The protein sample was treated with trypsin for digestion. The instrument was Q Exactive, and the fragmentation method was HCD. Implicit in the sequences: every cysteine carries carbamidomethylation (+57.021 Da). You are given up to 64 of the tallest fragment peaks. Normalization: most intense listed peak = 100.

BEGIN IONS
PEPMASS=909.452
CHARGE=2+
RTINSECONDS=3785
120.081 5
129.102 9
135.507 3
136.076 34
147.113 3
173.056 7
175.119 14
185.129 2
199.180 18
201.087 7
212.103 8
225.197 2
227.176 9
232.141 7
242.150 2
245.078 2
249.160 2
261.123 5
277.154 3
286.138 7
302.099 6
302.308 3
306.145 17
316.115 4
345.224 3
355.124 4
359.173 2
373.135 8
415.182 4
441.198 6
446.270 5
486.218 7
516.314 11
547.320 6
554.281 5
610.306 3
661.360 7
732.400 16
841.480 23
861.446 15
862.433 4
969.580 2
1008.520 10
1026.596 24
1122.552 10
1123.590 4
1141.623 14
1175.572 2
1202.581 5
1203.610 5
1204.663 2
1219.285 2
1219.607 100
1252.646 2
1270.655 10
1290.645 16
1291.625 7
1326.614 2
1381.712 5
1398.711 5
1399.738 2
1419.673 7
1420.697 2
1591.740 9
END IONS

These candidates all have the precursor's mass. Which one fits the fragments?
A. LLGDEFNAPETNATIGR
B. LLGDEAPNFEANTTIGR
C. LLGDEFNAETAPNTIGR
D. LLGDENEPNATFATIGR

Option B. Number of matched b and y ions: 10 for A, 16 for B, 8 for C and 8 for D.

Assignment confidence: 99%
Ions assigned:
120.081 F immonium
173.056 GD internal
175.119 y1
199.180 a2
201.087 EA internal
212.103 PN internal
227.176 b2
232.141 y2
245.078 DE internal
286.138 LGD internal
302.099 GDE internal
316.115 DEA internal
345.224 y3
359.173 PNF internal
373.135 GDEA internal
415.182 LGDE internal
446.270 y4
547.320 y5
610.306 y11(2+)
661.360 y6
732.400 y7
861.446 y8
1008.520 y9
1122.552 y10
1202.581 y11-NH3
1219.607 y11
1290.645 y12
1419.673 y13
1591.740 y15